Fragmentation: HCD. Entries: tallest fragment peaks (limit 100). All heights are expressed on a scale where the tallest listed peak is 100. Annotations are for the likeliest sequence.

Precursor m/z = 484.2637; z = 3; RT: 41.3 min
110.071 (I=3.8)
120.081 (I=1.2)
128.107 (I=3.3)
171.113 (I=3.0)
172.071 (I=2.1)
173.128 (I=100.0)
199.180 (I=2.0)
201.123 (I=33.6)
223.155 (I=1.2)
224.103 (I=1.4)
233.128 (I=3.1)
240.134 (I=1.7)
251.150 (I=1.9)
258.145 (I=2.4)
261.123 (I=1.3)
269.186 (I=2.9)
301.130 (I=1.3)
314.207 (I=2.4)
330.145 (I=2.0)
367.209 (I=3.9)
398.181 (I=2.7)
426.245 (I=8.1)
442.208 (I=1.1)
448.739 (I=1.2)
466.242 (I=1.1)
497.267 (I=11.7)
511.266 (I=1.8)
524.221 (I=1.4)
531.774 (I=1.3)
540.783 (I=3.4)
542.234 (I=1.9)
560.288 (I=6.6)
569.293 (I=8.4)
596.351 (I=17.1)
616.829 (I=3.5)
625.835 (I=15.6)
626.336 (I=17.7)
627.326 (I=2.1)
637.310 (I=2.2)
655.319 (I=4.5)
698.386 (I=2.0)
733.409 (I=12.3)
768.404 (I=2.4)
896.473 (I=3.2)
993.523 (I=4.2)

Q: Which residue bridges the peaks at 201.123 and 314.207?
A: The peaks are 113.084 apart, matching leucine or isoleucine (L/I) with residue mass 113.084.

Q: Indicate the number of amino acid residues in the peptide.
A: Number of residues: 14.

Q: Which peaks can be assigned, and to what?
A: y4 426.245; y6 596.351; y7 733.409; y7²⁺ 367.209; y8 896.473; y8²⁺ 448.739; y9 993.523; y9²⁺ 497.267; y10²⁺ 540.783; y11²⁺ 569.293; y12²⁺ 625.835; b2 201.123; b3 314.207; y5-NH3 466.242; y10-H2O²⁺ 531.774; y11-H2O²⁺ 560.288; y12-H2O²⁺ 616.829; a2 173.128; internal-LG 171.113; internal-HL-CO 223.155; internal-PY-CO 233.128; internal-LGS-H2O 240.134; internal-HL 251.150; internal-LGS 258.145; internal-PY 261.123; internal-YH 301.130; internal-PYH 398.181; internal-PYHL 511.266; Imm-H 110.071; y12²⁺ iso1 626.336

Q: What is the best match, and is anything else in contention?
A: SLLGSPYHLGPGPR (99%)

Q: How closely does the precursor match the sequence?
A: Calculated m/z 484.2649 implies an error of -2.5 ppm.

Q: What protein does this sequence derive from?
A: Transferrin receptor protein 2 (TFR2, Q9UP52), residues 383 to 396.

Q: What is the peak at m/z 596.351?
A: At m/z 596.351: y6, corresponding to the last 6 residues (LGPGPR), charge 1+.